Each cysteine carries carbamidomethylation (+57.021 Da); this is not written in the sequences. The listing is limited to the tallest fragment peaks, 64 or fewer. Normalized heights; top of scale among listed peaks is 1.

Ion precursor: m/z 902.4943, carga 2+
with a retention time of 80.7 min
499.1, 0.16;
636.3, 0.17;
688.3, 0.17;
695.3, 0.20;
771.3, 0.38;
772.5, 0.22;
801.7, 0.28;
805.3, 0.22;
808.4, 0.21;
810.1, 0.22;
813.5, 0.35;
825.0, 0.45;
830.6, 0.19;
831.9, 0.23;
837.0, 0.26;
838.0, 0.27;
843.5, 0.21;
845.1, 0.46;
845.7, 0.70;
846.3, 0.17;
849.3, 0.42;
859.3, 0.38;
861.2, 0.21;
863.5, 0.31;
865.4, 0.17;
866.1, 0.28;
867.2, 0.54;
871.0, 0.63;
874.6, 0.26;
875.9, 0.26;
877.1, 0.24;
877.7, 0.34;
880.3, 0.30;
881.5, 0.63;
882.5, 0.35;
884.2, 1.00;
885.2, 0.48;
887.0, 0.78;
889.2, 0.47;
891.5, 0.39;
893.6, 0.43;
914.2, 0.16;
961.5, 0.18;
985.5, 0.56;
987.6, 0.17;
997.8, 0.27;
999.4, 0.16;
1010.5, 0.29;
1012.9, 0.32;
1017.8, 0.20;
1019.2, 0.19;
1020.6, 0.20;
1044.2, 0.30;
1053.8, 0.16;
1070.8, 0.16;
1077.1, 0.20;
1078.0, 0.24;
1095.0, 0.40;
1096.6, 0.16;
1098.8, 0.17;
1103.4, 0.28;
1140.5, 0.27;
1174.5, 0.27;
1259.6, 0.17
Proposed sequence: YEAAGTLITLSNAPAALK
Confidence: highly likely, 90%
Competing matches: n/a
Elemental formula: C81H134N20O26; Precursor mass error: -2.1 ppm; Matched intensity: 17%; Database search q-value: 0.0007; Observed mass: 1802.974 Da
Explained peaks: y5 at 499.1, y8 at 771.3, y9 at 884.2, y10 at 985.5, b7-H2O at 688.3, parent-H2O²⁺ at 893.6, y8+i at 772.5, y9+i at 885.2

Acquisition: Sample: Pieris rapae rapae. The enzyme used for digestion was trypsin. The mass spectrometer used was Orbitrap Fusion Lumos, with CID as the fragmentation method. The fragment scans are low resolution (about ±0.5 m/z).